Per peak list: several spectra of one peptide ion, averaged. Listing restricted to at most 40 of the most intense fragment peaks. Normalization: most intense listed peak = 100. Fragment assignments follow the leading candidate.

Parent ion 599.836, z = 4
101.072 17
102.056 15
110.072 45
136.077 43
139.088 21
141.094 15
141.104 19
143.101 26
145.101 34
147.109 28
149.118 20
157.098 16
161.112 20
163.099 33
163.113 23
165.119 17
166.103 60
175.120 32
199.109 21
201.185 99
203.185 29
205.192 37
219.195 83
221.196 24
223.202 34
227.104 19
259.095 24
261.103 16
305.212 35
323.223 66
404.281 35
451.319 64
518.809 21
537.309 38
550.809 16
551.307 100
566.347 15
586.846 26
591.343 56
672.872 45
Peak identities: 102.056 (Imm-E), 136.077 (Imm-Y), 305.212 (cleaved tag), 451.319 (y1), 566.347 (y2), 591.343 (b5 2+), 672.872 (b6 2+)
Possible sequences:
  [iTRAQ8plex]-K[iTRAQ8plex]NNSEYIPEFDK[iTRAQ8plex] [90%]
Modifications: an iTRAQ 8-plex tag on the N-terminus, an iTRAQ 8-plex tag on K1 and an iTRAQ 8-plex tag on K12; Elemental formula: C87[13C]21H170N25[15N]3O32; Explained intensity: 20%; Bond coverage: 4 of 11; Organism: Escherichia coli

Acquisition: Species sampled: Escherichia coli. MS2 fragmentation method: HCD.